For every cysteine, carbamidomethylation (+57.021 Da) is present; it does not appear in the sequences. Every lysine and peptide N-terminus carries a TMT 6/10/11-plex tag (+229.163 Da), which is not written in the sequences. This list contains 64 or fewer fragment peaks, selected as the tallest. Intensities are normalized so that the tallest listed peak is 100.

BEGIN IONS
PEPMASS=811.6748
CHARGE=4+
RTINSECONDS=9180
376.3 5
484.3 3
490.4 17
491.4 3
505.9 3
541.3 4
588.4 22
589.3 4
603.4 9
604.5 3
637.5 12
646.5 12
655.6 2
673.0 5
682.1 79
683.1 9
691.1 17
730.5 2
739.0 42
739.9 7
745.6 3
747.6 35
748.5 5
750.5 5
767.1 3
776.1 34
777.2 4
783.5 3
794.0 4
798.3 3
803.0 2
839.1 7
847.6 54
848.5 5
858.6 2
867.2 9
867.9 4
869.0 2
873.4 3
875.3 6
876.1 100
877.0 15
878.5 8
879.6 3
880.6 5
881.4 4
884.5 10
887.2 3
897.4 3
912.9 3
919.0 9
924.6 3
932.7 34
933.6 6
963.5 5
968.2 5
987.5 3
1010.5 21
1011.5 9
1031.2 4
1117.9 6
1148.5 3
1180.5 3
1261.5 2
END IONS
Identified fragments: y13++ = 876.1; y12++ = 847.6; b12++ = 747.6; b13++ = 776.1; y14++ = 932.7; b3 = 588.4; b7 = 1010.5; y2 = 490.4; b15++ = 884.5; y3 = 603.4; b7 M+1 = 1011.5; y13-H2O++ = 867.2; y5 = 878.5; y4 = 750.5; y1 = 376.3; y5 M+1 = 879.6; y2 M+1 = 491.4; b6 = 897.4; y3 M+1 = 604.5
Proposed peptide: ETQPPDLPTTALGGCPSDWIQFLNK
Confidence: confident
Close rivals: none
Formula: C140[13C]8H229N33[15N]2O44S | Intensity explained: 54% | Backbone bonds with an ion: 12 of 24 | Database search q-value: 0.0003 | Protein's organism: Homo sapiens | Neutral mass: 3242.670 Da | Stretches of unproven order: E1-Q3, P4-D6, P8-A11, G14-C15, P16-I20

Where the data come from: The biological source of the sample is Homo sapiens. The sample: fraction: 18. Proteins were digested with trypsin. The spectra come from Orbitrap Fusion Lumos, and fragmentation was by CID. The fragment scans are low resolution (about ±0.5 m/z).